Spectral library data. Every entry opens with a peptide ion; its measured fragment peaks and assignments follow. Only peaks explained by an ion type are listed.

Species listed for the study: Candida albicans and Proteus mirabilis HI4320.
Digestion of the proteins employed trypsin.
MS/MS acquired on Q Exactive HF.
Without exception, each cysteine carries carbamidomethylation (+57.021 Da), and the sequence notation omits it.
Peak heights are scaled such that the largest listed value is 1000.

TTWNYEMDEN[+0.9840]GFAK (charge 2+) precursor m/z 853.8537
120.081(175) "imm F"
129.102(198) "y1-H2O"
130.086(244) "y1-NH3"
136.076(121) "imm Y"
147.113(116) "y1"
159.091(1000) "imm W"
175.107(86) "a2"
185.093(69) "b2-H2O"
200.139(50) "y2-H2O"
203.103(86) "b2"
218.150(139) "y2"
245.075(51) "internal DE"
250.117(51) "internal NY-CO"
278.115(76) "internal NY"
301.129(137) "internal WN"
365.217(81) "y3"
371.167(58) "b3-H2O"
422.239(336) "y4"
537.266(230) "y5"
648.302(83) "y6-H2O"
666.305(135) "y6"
781.336(40) "y7"
912.378(119) "y8"
1041.424(43) "y9"
1204.470(71) "y10"
Chance of being right: 0.99

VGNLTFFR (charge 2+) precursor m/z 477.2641
120.081(854) "imm F"
129.102(354) "a2"
157.097(300) "b2"
172.072(200) "internal GN"
175.119(838) "y1"
271.140(561) "b3"
305.161(482) "y2-NH3"
322.187(208) "y2"
469.256(516) "y3"
570.303(1000) "y4"
683.389(257) "y5"
780.397(163) "y6-NH3"
837.425(380) "y7-NH3"
854.452(763) "y7"
Chance of being right: 0.99